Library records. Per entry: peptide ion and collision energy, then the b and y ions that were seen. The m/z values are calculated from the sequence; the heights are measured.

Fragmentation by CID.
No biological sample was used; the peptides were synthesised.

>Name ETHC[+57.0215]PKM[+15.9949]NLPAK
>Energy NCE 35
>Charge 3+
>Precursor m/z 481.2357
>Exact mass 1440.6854
mass/charge & Height % & label \\
606.305 & 100 & y10 2+ \\
457.760 & 76 & y8 2+ \\
537.775 & 70 & y9 2+ \\
625.240 & 37 & b5 \\
315.203 & 30 & y3 \\
368.156 & 25 & b3 \\
542.330 & 21 & y5 \\
689.365 & 15 & y6 \\
345.186 & 14 & y6 2+ \\
564.252 & 12 & b9 2+ \\
147.113 & 11 & y1 \\
428.287 & 11 & y4 \\
656.829 & 10 & y11 2+ \\
409.234 & 10 & y7 2+ \\
528.187 & 9 & b4 \\
377.171 & 8 & b6 2+ \\
231.098 & 7 & b2 \\
612.779 & 6 & b10 2+ \\
450.689 & 5 & b7 2+ \\
218.150 & 5 & y2 \\
313.124 & 4 & b5 2+ \\
753.335 & 3 & b6 \\
507.710 & 2 & b8 2+ \\
264.597 & 2 & b4 2+ \\
271.668 & 1 & y5 2+ \\
817.460 & 1 & y7 \\
158.105 & 1 & y3 2+ \\
914.513 & 1 & y8 \\
1127.497 & 1 & b9 \\
900.370 & 1 & b7 \\
$$$$

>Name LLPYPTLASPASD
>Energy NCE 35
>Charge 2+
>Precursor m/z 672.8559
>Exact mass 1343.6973
mass/charge & Height % & label \\
869.513 & 100 & b8 \\
476.199 & 85 & y5 \\
858.420 & 82 & y9 \\
798.476 & 39 & b7 \\
956.545 & 33 & b9 \\
547.236 & 31 & y6 \\
487.292 & 30 & b4 \\
389.167 & 28 & y4 \\
1124.635 & 12 & b11 \\
660.320 & 11 & y7 \\
584.344 & 8 & b5 \\
685.392 & 7 & b6 \\
1118.536 & 5 & y11 \\
761.368 & 4 & y8 \\
324.228 & 4 & b3 \\
221.077 & 4 & y2 \\
227.175 & 3 & b2 \\
1211.667 & 2 & b12 \\
292.114 & 2 & y3 \\
1053.598 & 1 & b10 \\
1231.620 & 1 & y12 \\
1021.484 & 1 & y10 \\
$$$$

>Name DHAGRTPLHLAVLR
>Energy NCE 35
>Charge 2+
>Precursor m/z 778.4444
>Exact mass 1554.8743
mass/charge & Height % & label \\
720.931 & 100 & y13 2+ \\
585.312 & 3 & b11 2+ \\
918.588 & 3 & y8 \\
1019.636 & 3 & y9 \\
634.847 & 3 & b12 2+ \\
691.389 & 2 & b13 2+ \\
549.794 & 2 & b10 2+ \\
652.401 & 2 & y12 2+ \\
1381.770 & 2 & b13 \\
493.252 & 1 & b9 2+ \\
537.253 & 1 & b5 \\
616.883 & 1 & y11 2+ \\
571.393 & 1 & y5 \\
848.437 & 1 & b8 \\
708.452 & 1 & y6 \\
638.300 & 1 & b6 \\
253.093 & 1 & b2 \\
1268.686 & 1 & b12 \\
458.309 & 1 & y4 \\
985.496 & 1 & b9 \\
324.130 & 1 & b3 \\
735.353 & 1 & b7 \\
1098.580 & 1 & b10 \\
1169.617 & 1 & b11 \\
288.203 & 1 & y2 \\
387.271 & 1 & y3 \\
821.536 & 1 & y7 \\
381.152 & 1 & b4 \\
588.372 & 1 & y10 2+ \\
510.322 & 1 & y9 2+ \\
1232.759 & 1 & y11 \\
1175.737 & 1 & y10 \\
411.271 & 1 & y7 2+ \\
368.180 & 1 & b7 2+ \\
1303.796 & 1 & y12 \\
$$$$

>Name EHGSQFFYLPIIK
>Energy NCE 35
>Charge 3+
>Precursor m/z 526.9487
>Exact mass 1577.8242
mass/charge & Height % & label \\
746.481 & 100 & y6 \\
417.182 & 68 & b7 2+ \\
447.278 & 34 & y7 2+ \\
583.418 & 29 & y5 \\
686.289 & 27 & b6 \\
470.334 & 24 & y4 \\
893.549 & 18 & y7 \\
498.714 & 18 & b8 2+ \\
373.744 & 17 & y6 2+ \\
716.867 & 12 & b12 2+ \\
555.256 & 11 & b9 2+ \\
343.648 & 11 & b6 2+ \\
833.358 & 10 & b7 \\
539.221 & 6 & b5 \\
660.325 & 4 & b11 2+ \\
292.213 & 3 & y5 2+ \\
996.421 & 2 & b8 \\
267.109 & 2 & b2 \\
235.670 & 1 & y4 2+ \\
260.197 & 1 & y2 \\
656.869 & 1 & y11 2+ \\
411.162 & 1 & b4 \\
324.130 & 1 & b3 \\
603.783 & 1 & b10 2+ \\
270.114 & 1 & b5 2+ \\
1040.618 & 1 & y8 \\
1109.505 & 1 & b9 \\
520.813 & 1 & y8 2+ \\
725.398 & 1 & y12 2+ \\
628.358 & 1 & y10 2+ \\
187.144 & 1 & y3 2+ \\
$$$$

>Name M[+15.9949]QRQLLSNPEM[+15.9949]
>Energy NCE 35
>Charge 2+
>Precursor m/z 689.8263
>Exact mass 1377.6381
mass/charge & Height % & label \\
392.149 & 100 & y3 \\
987.504 & 96 & b8 \\
786.429 & 49 & b6 \\
593.224 & 34 & y5 \\
873.461 & 29 & b7 \\
506.192 & 23 & y4 \\
607.303 & 22 & b10 2+ \\
673.345 & 19 & b5 \\
706.308 & 10 & y6 \\
1213.599 & 8 & b10 \\
560.261 & 5 & b4 \\
819.392 & 4 & y7 \\
542.782 & 4 & b9 2+ \\
432.202 & 3 & b3 \\
494.256 & 3 & b8 2+ \\
295.096 & 2 & y2 \\
1103.551 & 2 & y9 \\
947.450 & 2 & y8 \\
552.279 & 1 & y9 2+ \\
276.101 & 1 & b2 \\
1084.557 & 1 & b9 \\
437.234 & 1 & b7 2+ \\
337.176 & 1 & b5 2+ \\
1231.610 & 1 & y10 \\
$$$$

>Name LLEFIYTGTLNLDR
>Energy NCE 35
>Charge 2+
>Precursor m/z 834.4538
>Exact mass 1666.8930
mass/charge & Height % & label \\
1052.537 & 100 & y9 \\
788.426 & 60 & y7 \\
889.474 & 47 & y8 \\
517.273 & 28 & y4 \\
616.370 & 26 & b5 \\
779.434 & 22 & b6 \\
1165.621 & 21 & y10 \\
503.286 & 19 & b4 \\
880.482 & 18 & b7 \\
731.405 & 18 & y6 \\
630.357 & 13 & y5 \\
1312.690 & 13 & y11 \\
937.503 & 7 & b8 \\
1378.762 & 6 & b12 \\
1038.551 & 6 & b9 \\
1151.635 & 6 & b10 \\
356.218 & 5 & b3 \\
721.370 & 5 & y12 2+ \\
1441.732 & 5 & y12 \\
403.230 & 5 & y3 \\
1265.678 & 3 & b11 \\
290.146 & 3 & y2 \\
1493.789 & 3 & b13 \\
656.848 & 1 & y11 2+ \\
777.912 & 1 & y13 2+ \\
526.772 & 1 & y9 2+ \\
583.314 & 1 & y10 2+ \\
445.241 & 1 & y8 2+ \\
1554.816 & 1 & y13 \\
$$$$

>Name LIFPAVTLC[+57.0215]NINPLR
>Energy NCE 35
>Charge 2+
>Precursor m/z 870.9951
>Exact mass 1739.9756
mass/charge & Height % & label \\
757.911 & 100 & y13 2+ \\
684.377 & 88 & y12 2+ \\
1100.588 & 34 & y9 \\
1367.746 & 28 & y12 \\
886.456 & 20 & y7 \\
499.299 & 17 & y4 \\
641.402 & 13 & b6 \\
1356.734 & 13 & b12 \\
385.256 & 13 & y3 \\
1242.692 & 13 & b11 \\
999.540 & 11 & y8 \\
1199.656 & 8 & y10 \\
726.426 & 8 & y6 \\
855.534 & 7 & b8 \\
742.450 & 4 & b7 \\
1015.565 & 4 & b9 \\
1514.815 & 4 & y13 \\
612.383 & 3 & y5 \\
374.244 & 3 & b3 \\
1566.871 & 3 & b14 \\
500.274 & 3 & y8 2+ \\
542.334 & 3 & b5 \\
1270.694 & 2 & y11 \\
1129.607 & 2 & b10 \\
814.453 & 1 & y14 2+ \\
600.332 & 1 & y10 2+ \\
1453.787 & 1 & b13 \\
471.297 & 1 & b4 \\
288.203 & 1 & y2 \\
1627.899 & 1 & y14 \\
$$$$